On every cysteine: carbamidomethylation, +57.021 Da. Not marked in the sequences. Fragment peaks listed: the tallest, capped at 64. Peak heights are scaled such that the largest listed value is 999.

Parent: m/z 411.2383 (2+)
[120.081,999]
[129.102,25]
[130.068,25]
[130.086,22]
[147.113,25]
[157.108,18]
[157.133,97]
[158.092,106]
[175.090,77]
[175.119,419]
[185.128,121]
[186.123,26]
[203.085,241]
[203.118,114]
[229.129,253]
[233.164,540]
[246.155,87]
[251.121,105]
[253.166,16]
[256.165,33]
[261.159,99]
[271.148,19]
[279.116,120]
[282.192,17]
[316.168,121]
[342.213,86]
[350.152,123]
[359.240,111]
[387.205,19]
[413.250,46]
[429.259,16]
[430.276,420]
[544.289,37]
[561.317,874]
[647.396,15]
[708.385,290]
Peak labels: 175.12 is y(1); 246.16 is y(2); 359.24 is y(3); 430.28 is y(4); 561.32 is y(5); 708.39 is y(6); 261.16 is b(2); 157.11 is y(1)-H2O; 158.09 is y(1)-NH3; 229.13 is y(2)-NH3; 342.21 is y(3)-NH3; 413.25 is y(4)-NH3; 544.29 is y(5)-NH3; 233.16 is a(2); 157.13 is int. AI-CO; 175.09 is int. MA-CO; 185.13 is int. AI; 203.09 is int. MA; 251.12 is int. FM-CO; 256.17 is int. AIA; 279.12 is int. FM; 316.17 is int. MAI; 350.15 is int. FMA; 387.21 is int. MAIA; 120.08 is F immonium
Candidates:
1) LFMAIAR (confidence 0.99)
Calculated mass: 820.4629 Da
Precursor error: -1.1 ppm
Explained intensity: 94%
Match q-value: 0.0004
Observed mass: 820.462 Da
Residues whose order the peaks leave open: none

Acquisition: For digestion, trypsin was used. Mass spectrometer: Orbitrap Fusion.